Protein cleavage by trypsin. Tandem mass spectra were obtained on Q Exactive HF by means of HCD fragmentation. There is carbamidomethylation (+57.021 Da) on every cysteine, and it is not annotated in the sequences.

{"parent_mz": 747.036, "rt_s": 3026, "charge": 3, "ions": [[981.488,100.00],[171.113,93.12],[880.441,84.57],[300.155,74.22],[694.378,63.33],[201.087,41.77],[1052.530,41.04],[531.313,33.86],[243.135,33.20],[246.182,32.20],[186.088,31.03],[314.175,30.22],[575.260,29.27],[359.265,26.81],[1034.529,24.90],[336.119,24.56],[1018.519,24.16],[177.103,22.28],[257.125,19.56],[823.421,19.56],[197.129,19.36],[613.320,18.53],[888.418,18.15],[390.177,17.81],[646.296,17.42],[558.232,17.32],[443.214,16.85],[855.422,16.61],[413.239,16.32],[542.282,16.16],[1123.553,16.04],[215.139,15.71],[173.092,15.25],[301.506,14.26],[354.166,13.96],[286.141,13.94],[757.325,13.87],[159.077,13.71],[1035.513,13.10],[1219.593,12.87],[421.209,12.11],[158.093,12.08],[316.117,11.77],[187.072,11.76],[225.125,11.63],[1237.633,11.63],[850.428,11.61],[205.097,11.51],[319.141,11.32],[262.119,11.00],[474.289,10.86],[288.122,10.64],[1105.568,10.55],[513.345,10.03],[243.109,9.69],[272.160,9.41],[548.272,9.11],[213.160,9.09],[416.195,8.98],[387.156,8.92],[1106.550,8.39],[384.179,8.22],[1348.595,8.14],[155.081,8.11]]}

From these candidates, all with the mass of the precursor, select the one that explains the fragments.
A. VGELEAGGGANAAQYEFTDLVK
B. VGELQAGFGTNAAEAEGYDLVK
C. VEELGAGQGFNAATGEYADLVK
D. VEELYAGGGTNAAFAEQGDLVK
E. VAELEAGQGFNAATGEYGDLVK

Result: E, VAELEAGQGFNAATGEYGDLVK. Matched b and y fragment ions: 4 for A, 6 for B, 3 for C, 4 for D and 16 for E.

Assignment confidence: almost certain
Peak assignments: 155.081 [internal AT-H2O], 158.093 [internal GQ-CO], 159.077 [internal TG], 171.113 [b2], 173.092 [internal AT], 177.103 [internal GF-CO], 186.088 [internal GQ], 187.072 [internal GE], 201.087 [internal AE], 205.097 [internal GF], 213.160 [internal LV], 215.139 [internal EL-CO], 225.125 [internal EL-H2O], 243.109 [internal GQG], 243.135 [internal EL], 246.182 [y2], 257.125 [internal AGQ], 262.119 [internal FN], 272.160 [a3], 286.141 [internal GDL], 288.122 [internal TGE], 300.155 [b3], 319.141 [internal GFN], 336.119 [internal YGD], 359.265 [y3], 390.177 [internal GQGF], 413.239 [b4], 443.214 [internal AELE], 474.289 [y4], 531.313 [y5], 542.282 [b5], 613.320 [b6], 694.378 [y6], 823.421 [y7], 855.422 [b9], 880.441 [y8], 981.488 [y9], 1052.530 [y10], 1123.553 [y11], 1219.593 [y12-H2O]